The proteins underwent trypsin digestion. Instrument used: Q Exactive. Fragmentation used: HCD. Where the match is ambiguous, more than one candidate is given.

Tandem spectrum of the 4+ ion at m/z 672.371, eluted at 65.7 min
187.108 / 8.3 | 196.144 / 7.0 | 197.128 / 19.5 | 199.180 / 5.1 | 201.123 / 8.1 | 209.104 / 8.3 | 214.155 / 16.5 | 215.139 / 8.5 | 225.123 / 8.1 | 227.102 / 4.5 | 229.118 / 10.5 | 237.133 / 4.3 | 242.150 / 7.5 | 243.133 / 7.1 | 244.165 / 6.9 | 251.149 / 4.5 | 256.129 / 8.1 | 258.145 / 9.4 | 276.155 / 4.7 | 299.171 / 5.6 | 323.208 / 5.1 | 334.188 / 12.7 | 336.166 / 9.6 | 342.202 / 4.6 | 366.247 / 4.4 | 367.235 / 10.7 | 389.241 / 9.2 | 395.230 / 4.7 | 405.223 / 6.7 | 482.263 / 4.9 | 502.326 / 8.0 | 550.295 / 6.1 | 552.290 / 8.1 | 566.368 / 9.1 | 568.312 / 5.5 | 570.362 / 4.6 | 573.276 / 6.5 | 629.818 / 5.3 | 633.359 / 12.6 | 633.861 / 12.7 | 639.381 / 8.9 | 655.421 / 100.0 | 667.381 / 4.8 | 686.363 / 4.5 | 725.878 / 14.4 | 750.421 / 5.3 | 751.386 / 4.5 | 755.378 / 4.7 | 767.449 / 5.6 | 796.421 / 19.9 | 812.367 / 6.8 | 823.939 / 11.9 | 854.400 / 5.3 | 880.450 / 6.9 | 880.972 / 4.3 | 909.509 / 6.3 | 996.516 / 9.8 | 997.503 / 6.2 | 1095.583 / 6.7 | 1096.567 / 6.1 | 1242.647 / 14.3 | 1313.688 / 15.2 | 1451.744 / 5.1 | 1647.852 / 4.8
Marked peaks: 276.155 y2; 389.241 y3; 502.326 y4; 639.381 y5; 767.449 y6; 996.516 y8; 1095.583 y9; 1242.647 y10; 1313.688 y11; 725.878 y12²⁺; 823.939 y14²⁺; 242.150 b2; 299.171 b3; 258.145 y2-H2O; 750.421 y6-NH3; 225.123 b2-NH3; 395.230 b4-NH3; 482.263 b5-NH3; 568.312 b6-H2O; 667.381 b7-H2O; 796.421 b8-H2O; 909.509 b9-H2O; 214.155 a2; 334.188 int(PVH); 342.202 int(VEL); 405.223 int(PVHA)
Sequence: QLGISSVELLPVHAFVNDQHLLEK
Probability: 0.99
Other contenders: none close
Mods: none | Theoretical neutral mass: 2685.4490 Da | Matched intensity: 39% | Backbone bonds with an ion: 13 of 23 | Precursor neutral mass: 2685.455 Da | Order taken from the database: Q1-L2, I4-L10, P11-V12, N17-D18, E23-K24